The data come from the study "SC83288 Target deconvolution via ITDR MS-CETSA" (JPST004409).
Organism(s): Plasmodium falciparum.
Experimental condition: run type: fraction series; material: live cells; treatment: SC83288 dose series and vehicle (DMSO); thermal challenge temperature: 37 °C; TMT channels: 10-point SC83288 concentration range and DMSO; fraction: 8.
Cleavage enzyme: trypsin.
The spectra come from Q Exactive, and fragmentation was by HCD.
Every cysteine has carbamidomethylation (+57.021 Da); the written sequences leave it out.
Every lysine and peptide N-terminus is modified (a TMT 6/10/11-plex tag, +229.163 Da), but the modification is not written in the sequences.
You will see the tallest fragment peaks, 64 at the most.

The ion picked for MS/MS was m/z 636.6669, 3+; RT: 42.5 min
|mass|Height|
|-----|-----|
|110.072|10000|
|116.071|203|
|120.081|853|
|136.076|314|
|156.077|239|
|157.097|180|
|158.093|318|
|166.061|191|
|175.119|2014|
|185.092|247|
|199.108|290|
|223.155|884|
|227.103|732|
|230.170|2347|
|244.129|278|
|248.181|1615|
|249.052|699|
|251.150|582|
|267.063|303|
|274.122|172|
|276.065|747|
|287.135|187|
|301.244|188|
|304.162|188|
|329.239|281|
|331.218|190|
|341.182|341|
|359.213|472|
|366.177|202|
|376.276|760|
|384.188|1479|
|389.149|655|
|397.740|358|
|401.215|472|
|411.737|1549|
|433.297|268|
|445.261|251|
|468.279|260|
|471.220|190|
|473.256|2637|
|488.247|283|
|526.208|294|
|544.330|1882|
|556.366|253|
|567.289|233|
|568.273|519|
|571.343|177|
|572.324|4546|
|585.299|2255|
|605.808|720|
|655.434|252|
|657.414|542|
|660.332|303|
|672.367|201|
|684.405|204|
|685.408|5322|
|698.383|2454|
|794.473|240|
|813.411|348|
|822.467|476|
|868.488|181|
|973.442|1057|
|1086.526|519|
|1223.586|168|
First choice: ENVLHICDIPSPER, probability 0.99
Calculated monoisotopic mass: 1906.9774 Da
Precursor mass error: +0.8 ppm
Cleavages seen: 13 of 13
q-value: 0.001
Organism: Plasmodium falciparum
Fragment ions: immonium H (110.072), b4 (685.408), b3 (572.324), b2 (473.256), y6 (698.383), cleaved tag (230.170), y5 (585.299), y1 (175.119), a3 (544.330), b5^2 (411.737), y3-17 (384.188), y8 (973.442), LH-28 internal (223.155), CD internal (276.065), PE internal (227.103), b8^2 (605.808), ICD internal (389.149), LH internal (251.150), a4 (657.414), y5-17 (568.273), y9 (1086.526), b5 (822.467), b1 (359.213), y3 (401.215), y7 (813.411), y6-17^2 (341.182), y1-17 (158.093), HICD internal (526.208), PE-28 internal (199.108), y4 (488.247), b6^2 (468.279), a2 (445.261), PS internal (185.092), a5 (794.473), y5-18 (567.289), a1 (331.218), y4-17 (471.220), y2 (304.162), y2-17 (287.135), PS-28 internal (157.097), IC internal (274.122), y10 (1223.586)